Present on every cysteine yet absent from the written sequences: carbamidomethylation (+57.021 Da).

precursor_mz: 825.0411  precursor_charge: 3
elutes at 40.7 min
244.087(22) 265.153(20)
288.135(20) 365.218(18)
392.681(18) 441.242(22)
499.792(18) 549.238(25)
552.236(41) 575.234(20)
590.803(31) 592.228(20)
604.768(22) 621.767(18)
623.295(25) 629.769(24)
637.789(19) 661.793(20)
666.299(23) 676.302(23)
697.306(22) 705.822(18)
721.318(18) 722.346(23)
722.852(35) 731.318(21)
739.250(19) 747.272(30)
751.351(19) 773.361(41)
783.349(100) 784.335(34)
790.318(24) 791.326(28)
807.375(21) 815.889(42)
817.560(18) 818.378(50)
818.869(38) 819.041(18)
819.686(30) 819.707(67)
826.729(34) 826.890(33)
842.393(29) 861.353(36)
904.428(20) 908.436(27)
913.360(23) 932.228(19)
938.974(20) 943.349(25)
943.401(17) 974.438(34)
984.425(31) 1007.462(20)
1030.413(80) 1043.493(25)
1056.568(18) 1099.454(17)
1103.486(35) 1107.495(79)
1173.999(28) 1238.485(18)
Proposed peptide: KSEDSGADALELNLSCPHGMGER, 0.90
Modified residues: only the fixed ones; Calculated monoisotopic mass: 2472.1009 Da; Matched intensity: 27%
Identified fragments: y5 = 549.238; b11 2+ = 552.236; b14 2+ = 722.346; b14 2+ M+1 = 722.852; y7 = 783.349; b8 = 790.318; prec-H2O 3+ = 819.041; y15 2+ = 842.393; b9 = 861.353; b10 = 974.438; y19 2+ = 1007.462; y9 = 1030.413; b11 = 1103.486

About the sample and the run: Sample species: Homo sapiens. Experimental condition: material: esophagogastric junction tissue. Peptides were produced with trypsin as the protease. Spectrometer: autoflex.